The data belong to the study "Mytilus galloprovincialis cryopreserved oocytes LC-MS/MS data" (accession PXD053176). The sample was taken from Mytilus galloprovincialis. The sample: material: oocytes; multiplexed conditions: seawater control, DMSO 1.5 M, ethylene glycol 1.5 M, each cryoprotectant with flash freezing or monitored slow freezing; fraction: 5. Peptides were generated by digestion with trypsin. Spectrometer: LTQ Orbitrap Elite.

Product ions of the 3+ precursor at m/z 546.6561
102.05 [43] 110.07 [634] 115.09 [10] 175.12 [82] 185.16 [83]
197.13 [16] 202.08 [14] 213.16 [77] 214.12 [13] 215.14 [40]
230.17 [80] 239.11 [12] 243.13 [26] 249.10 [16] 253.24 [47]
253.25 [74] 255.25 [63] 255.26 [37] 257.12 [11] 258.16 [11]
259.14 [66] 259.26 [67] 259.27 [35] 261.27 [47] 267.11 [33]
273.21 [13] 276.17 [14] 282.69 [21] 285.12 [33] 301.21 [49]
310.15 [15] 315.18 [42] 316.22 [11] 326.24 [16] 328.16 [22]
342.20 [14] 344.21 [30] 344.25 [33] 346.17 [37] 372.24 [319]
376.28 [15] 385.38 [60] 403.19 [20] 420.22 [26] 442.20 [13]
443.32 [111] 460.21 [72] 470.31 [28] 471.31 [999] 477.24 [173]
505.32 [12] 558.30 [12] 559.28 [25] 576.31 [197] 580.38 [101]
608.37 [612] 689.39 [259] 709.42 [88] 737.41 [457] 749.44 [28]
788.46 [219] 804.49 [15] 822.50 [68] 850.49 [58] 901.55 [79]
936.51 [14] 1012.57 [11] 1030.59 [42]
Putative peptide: [TMT6plex]-AAVHEIVLVGGSTR
Posterior probability: 99%
Other contenders: none found
PTMs: a TMT 6/10/11-plex tag on the N-terminus | Elemental formula: C69[13C]4H125N20[15N]O21 | Calculated monoisotopic mass: 1636.9463 Da | Error: +0.1 ppm | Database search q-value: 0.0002 | Observed mass: 1636.946 Da
Marked peaks: Imm-E = 102.05 | Imm-H = 110.07 | y1 = 175.12 | internal-IV-CO = 185.16 | internal-GGS = 202.08 | internal-IV = 213.16 | internal-VGG = 214.12 | internal-EI-CO = 215.14 | tag ion = 230.17 | internal-HE-CO = 239.11 | internal-EI = 243.13 | internal-HE-H2O = 249.10 | y2-H2O = 258.16 | y2-NH3 = 259.14 | internal-HE = 267.11 | a1 = 273.21 | y2 = 276.17 | b1 = 301.21 | internal-IVL = 326.24 | internal-EIV = 342.20 | a2 = 344.25 | y3-NH3 = 346.17 | b2 = 372.24 | y4-NH3 = 403.19 | y4 = 420.22 | a3 = 443.32 | y5-NH3 = 460.21 | b3 = 471.31 | y5 = 477.24 | y6-H2O = 558.30 | y6-NH3 = 559.28 | y6 = 576.31 | a4 = 580.38 | b4 = 608.37 | y7 = 689.39 | a5 = 709.42 | b5 = 737.41 | y8 = 788.46 | a6 = 822.50 | b6 = 850.49 | y9 = 901.55 | y10-H2O = 1012.57 | y10 = 1030.59